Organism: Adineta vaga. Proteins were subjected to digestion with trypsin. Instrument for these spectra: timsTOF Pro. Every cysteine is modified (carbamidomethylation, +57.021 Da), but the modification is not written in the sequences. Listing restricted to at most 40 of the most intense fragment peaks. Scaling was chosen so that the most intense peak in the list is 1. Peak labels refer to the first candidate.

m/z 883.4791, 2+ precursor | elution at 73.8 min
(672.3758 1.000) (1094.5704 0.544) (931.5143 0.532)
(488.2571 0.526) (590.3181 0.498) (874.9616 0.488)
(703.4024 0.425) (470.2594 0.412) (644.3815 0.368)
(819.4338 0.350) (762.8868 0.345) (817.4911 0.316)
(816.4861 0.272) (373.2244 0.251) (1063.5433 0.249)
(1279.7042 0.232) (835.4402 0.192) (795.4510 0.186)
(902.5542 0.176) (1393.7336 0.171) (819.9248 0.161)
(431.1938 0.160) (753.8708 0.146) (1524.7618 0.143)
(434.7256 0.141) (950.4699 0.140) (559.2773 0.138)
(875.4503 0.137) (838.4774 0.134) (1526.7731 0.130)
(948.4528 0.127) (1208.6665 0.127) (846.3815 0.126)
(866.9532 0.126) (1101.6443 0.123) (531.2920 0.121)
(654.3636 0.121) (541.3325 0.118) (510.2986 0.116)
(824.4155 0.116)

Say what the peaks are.
373.2244 b3; 488.2571 b4; 590.3181 y5; 644.3815 a6; 654.3636 b6-H2O; 672.3758 b6; 703.4024 y6; 753.8708 y13-H2O²⁺; 762.8868 y13²⁺; 816.4861 y7; 819.4338 y14²⁺; 835.4402 b7; 874.9616 prec-NH3²⁺; 931.5143 y8; 950.4699 b8; 1063.5433 b9; 1094.5704 y9; 1393.7336 y12; 1524.7618 y13

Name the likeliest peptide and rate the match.
KIMDAIYDLLGEEKK
Assignment confidence: confident, 99%

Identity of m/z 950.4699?
That peak, m/z 950.4699, is b8: the first 8 residues (KIMDAIYD), charge 1+.